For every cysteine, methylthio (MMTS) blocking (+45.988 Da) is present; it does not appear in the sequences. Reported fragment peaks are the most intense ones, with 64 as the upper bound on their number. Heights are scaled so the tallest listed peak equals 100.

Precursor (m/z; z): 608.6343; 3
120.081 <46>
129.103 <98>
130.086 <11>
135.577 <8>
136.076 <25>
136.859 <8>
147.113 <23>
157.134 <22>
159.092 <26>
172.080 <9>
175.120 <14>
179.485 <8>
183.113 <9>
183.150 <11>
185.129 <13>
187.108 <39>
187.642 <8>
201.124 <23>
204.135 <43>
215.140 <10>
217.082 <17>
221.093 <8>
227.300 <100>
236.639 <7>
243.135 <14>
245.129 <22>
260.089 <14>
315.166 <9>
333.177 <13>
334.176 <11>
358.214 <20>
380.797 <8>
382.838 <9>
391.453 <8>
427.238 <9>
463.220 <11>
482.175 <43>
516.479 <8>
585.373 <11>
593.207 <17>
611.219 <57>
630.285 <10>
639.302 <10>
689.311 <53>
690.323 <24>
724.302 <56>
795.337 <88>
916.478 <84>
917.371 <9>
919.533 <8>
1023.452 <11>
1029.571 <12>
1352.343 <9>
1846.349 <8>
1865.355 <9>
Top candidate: KVPFISEDIALECEGK
ID confidence: almost certain
PTMs: only the fixed ones; Elemental formula: C80H130N18O26S2; Precursor mass error: -1.9 ppm; Protein match: Photosystem I reaction center subunit N, chloroplastic (PSAN, P49107); Position in protein: 143-158; Observed mass: 1822.881 Da; Residues the ladder does not order: K1-I5, S6-E7
Labelled peaks:
- 120.08: imm. F
- 129.10: y1-H2O
- 130.09: y1-NH3
- 147.11: y1
- 157.13: int IA-CO
- 183.11: int IS-H2O
- 185.13: int IA
- 187.11: y2-NH3
- 201.12: int IS
- 204.14: y2
- 215.14: int LE-CO
- 217.08: int SE
- 243.14: int LE
- 245.13: int PF
- 315.17: y3-H2O
- 333.18: y3
- 358.21: int PFI
- 482.18: y4
- 585.37: b5
- 593.21: y5-H2O
- 611.22: y5
- 689.31: int PFISED
- 724.30: y6
- 795.34: y7
- 916.48: b8
- 1023.45: y9
- 1029.57: b9

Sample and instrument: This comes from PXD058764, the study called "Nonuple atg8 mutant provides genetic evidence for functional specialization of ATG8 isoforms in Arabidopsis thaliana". The specimen is from Arabidopsis thaliana. Sample conditions: strain: Col-0; material: seedlings, 7-day-old; extract: streptavidin pull-down of biotinylated proteins, on-bead trypsin digest. Proteolytic enzyme: trypsin. The peptide ions were fragmented by HCD; the mass spectrometer was Orbitrap Exploris 480.